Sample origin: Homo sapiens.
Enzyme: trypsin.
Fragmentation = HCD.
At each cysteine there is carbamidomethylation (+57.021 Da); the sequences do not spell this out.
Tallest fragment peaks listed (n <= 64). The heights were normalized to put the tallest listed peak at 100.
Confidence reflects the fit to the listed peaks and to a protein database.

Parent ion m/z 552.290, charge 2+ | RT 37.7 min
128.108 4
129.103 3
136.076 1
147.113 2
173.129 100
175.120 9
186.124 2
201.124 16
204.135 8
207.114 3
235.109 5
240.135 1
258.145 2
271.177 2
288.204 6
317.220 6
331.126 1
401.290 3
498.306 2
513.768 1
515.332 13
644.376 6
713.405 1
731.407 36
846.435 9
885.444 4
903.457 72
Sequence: SLGDSENILR (very strong, 99%)
Mods: none; Elemental formula: C45H78N14O18; Calculated mass: 1102.5619 Da; Share of listed intensity explained: 89%; Protein match: Hyaluronidase-4 (HYAL4, Q2M3T9); Measured neutral mass: 1102.565 Da; Stretches of unproven order: S1-L2
Assigned peaks:
175.120: y1
288.204: y2
401.290: y3
515.332: y4
644.376: y5
731.407: y6
846.435: y7
903.457: y8
201.124: b2
258.145: b3
271.177: y2-17
498.306: y4-17
885.444: y8-18
240.135: b3-18
173.129: a2
331.126: internal-SEN